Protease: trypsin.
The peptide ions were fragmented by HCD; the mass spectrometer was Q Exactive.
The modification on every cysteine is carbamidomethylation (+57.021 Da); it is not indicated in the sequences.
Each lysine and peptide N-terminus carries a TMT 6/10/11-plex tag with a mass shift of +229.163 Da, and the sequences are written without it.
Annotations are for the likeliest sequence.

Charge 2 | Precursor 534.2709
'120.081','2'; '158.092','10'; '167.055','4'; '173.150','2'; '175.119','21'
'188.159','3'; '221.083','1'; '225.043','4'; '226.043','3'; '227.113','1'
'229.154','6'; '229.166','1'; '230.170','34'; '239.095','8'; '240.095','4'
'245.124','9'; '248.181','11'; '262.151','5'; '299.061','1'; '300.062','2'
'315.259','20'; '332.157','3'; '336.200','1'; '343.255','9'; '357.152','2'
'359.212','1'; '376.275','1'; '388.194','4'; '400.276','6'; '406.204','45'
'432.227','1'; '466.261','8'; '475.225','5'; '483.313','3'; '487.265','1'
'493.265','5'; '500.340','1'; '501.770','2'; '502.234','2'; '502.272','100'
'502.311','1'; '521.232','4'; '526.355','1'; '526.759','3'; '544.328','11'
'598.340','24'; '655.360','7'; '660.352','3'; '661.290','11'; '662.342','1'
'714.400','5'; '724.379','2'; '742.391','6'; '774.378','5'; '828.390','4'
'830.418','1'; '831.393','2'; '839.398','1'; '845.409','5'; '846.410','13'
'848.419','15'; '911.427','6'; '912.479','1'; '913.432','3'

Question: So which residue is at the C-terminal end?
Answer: Arginine (R).

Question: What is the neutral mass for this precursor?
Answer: 1066.527 Da; that is (m/z − 1.00728) times 2.

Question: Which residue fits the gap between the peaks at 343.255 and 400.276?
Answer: The gap comes to 57.021. The residue that fits is glycine (G), residue mass 57.021.

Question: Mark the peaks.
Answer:
- 175.119: y1 +R
- 262.151: y2 +S
- 406.204: y4 +GS
- 521.232: y5 +D
- 343.255: b1 +I
- 400.276: b2 +G
- 662.342: b4 +M[Oxidation]D
- 158.092: y1-NH3
- 245.124: y2-NH3
- 332.157: y3-NH3
- 388.194: y4-H2O
- 661.290: y7-CH4SO
- 483.313: b3-CH4SO
- 598.340: b4-CH4SO
- 655.360: b5-CH4SO
- 742.391: b6-CH4SO
- 315.259: a1
- 502.272: precursor-CH4SO++
- 230.170: whole tag

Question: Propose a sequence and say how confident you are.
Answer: IGM[Oxidation]DGSSR
Confidence: 0.99

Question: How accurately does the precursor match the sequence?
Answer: The theoretical m/z is 534.2713, which gives an error of -0.7 ppm.

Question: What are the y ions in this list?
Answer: y1, y2, y4 and y5.

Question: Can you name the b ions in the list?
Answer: b1, b2 and b4.